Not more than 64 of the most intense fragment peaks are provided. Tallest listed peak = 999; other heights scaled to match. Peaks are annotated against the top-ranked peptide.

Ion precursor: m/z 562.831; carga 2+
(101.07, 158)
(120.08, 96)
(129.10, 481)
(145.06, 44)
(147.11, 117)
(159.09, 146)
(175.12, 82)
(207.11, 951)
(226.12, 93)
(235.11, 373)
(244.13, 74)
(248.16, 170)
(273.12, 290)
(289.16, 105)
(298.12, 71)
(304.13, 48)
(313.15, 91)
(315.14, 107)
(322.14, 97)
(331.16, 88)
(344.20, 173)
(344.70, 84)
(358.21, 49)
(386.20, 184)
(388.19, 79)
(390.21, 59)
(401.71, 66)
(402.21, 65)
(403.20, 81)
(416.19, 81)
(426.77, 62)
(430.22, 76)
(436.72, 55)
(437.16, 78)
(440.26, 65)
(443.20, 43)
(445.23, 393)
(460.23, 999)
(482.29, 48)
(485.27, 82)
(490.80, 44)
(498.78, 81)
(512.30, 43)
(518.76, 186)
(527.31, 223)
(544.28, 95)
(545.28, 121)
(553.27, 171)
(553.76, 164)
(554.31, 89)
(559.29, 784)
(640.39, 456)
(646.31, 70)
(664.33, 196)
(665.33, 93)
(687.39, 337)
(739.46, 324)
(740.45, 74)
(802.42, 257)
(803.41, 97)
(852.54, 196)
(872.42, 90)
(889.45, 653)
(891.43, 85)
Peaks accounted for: 101.07 imm(Q), 129.10 y1-18, 145.06 b2, 147.11 y1, 273.12 b3, 386.20 b4, 426.77 y7^2+, 482.29 y8-17^2+, 485.27 b5, 490.80 y8^2+, 527.31 y4, 640.39 y5, 739.46 y6, 852.54 y7
Likeliest peptide: SGQLVLSHRK (near certain, 99%)
Theoretical neutral mass: 1123.6462 Da; Intensity explained: 24%; Backbone bonds with an ion: 6 of 9; Source protein: Small ribosomal subunit protein bS1 (Celly_0178, F0RGI8); Protein positions: 124-133

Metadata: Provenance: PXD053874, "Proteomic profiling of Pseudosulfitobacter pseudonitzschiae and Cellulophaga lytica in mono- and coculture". Species in the dataset: Cellulophaga lytica and Pseudosulfitobacter pseudonitzschiae. Sample details: material: cells from agar colonies; medium: RMAR agar (1.2% agar). Proteolysis was carried out with trypsin. Fragmentation was carried out by HCD, with Orbitrap Exploris 480 as the instrument.